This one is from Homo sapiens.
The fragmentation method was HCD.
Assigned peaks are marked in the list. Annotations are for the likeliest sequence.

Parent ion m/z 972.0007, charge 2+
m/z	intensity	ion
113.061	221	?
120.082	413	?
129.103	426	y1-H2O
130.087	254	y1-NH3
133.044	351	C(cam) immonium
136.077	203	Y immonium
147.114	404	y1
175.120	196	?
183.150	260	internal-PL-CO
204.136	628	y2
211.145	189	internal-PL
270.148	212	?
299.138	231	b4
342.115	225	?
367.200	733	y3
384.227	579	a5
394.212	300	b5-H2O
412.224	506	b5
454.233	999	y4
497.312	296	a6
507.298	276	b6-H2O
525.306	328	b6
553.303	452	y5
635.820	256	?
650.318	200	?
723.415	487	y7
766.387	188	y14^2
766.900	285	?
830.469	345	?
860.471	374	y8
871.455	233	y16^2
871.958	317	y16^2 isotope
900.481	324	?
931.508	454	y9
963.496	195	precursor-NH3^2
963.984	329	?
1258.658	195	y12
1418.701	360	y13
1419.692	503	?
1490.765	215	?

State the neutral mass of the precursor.
Take the m/z, subtract 1.00728, multiply what remains by 2, and you get 1941.987 Da.

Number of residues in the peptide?
Number of residues: 19.

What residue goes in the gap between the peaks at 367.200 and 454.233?
Here the gap is 87.033, a match for serine (S) with its residue mass of 87.032.

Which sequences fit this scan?
SGGPLLC[+57.0215]NNVAHGIVSYGK
Assignment confidence: 99%

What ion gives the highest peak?
The ion y4 accounts for m/z 454.233: the last 4 residues (SYGK), charge 1+.

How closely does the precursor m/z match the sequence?
Calculation gives m/z 971.9938, hence an error of +7.1 ppm.

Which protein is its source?
Cathepsin G (CTSG, P08311), residues 201 to 219.